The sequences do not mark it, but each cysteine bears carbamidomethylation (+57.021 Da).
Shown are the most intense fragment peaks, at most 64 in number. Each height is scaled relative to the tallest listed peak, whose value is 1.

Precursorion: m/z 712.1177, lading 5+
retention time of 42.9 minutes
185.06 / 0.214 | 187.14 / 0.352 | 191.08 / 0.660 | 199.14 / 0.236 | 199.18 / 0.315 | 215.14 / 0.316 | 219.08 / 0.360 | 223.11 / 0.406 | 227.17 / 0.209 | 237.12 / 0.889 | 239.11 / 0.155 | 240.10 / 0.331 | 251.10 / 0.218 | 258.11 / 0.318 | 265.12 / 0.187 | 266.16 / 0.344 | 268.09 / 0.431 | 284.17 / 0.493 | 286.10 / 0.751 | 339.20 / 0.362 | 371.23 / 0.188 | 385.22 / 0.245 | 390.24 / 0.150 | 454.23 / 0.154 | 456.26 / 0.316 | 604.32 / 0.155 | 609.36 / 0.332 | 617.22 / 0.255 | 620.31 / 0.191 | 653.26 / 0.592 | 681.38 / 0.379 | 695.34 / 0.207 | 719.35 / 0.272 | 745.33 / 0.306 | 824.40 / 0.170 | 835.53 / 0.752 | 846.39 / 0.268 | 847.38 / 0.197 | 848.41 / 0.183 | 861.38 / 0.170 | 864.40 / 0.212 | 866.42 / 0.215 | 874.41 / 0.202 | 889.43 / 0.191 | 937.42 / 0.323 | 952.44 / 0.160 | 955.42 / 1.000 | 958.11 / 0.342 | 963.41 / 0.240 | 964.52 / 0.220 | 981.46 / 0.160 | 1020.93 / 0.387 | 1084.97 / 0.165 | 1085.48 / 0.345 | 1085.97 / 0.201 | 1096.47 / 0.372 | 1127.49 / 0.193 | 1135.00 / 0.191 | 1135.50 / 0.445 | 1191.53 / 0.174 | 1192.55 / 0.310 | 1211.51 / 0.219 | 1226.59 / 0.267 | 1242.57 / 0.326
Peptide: DSTYSMSSTLTLTKDEYERHN(deam)SYTCEATHK 0.85; else something else 0.15
Modified residues: deamidation on N21
Elemental formula: C148H226N40O58S2
Calculated monoisotopic mass: 3555.5406 Da
Precursor mass error: +3.2 ppm
Explained intensity: 28%
Bond coverage: 14 of 29
Neutral mass: 3555.552 Da
Order not fixed by the main ion series: D1-M6, S7-T9, T11-L12, E16-H20, S22-Y23, C25-E26, H29-K30
Peak identities: 185.06 = b2-H2O, 266.16 = y2-H2O, 284.17 = y2, 286.10 = b3-H2O, 385.22 = y3, 456.26 = y4, 745.33 = y6, 846.39 = y7, 866.42 = y21+++, 958.11 = y24+++, 963.41 = y15++, 1020.93 = y16++, 1084.97 = y17++, 1096.47 = y9, 1135.50 = y18++, 1211.51 = y10, 1242.57 = y20++

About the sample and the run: Proteolysis: trypsin. Which instrument and fragmentation? Q Exactive and HCD.